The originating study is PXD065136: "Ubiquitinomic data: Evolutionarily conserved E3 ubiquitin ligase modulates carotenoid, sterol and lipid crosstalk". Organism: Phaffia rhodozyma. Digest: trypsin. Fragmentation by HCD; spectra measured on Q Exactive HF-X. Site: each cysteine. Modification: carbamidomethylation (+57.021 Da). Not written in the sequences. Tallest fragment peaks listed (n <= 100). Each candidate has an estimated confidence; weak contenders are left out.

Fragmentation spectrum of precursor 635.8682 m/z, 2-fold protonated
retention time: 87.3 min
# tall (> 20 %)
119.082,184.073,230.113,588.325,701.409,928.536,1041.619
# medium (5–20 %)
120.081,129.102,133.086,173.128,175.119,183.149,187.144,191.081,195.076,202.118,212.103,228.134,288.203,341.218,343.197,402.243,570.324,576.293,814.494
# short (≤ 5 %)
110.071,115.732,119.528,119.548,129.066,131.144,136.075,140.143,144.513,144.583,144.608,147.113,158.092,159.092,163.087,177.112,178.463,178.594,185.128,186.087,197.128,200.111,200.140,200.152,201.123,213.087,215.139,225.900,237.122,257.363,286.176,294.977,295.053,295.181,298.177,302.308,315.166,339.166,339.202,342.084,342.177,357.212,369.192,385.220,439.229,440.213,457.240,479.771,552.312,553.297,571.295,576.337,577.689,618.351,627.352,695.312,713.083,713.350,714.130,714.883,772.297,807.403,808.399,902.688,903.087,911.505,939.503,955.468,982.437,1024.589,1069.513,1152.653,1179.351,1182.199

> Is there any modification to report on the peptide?
The answer is no.

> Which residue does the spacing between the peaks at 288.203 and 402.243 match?
Here the gap is 114.040, a match for asparagine (N) with its residue mass of 114.043.

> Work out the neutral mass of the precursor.
Computed: 1269.722 Da. Method: (m/z − 1.00728) × 2.

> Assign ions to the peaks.
b2 230.113, y8 1041.619, y7 928.536, y5 701.409, y4 588.325, y6 814.494, y1 175.119, y3 402.243, internal IN 228.134, b3 343.197, b2-H2O 212.103, internal INL 341.218, a2 202.118, b5 570.324, y2 288.203, y8-NH3 1024.589, b4 457.240, b4-NH3 440.213, imm W 159.092, y7-NH3 911.505, b2-NH3 213.087, internal IN-CO 200.140, y4-NH3 571.295, b4-H2O 439.229, b5-NH3 553.297, y9-NH3 1152.653, y3-NH3 385.220, b5-H2O 552.312, p-NH3^2 627.352, y1-NH3 158.092

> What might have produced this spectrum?
1) TQINLLWNLR - 99%

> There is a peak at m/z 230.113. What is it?
The ion b2 gives the peak at m/z 230.113; it corresponds to the first 2 residues (TQ), charge 1+.

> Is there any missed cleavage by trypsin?
No site was missed.

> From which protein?
O-acetyltransferase (A0A0F7SU93), residues 320 to 329.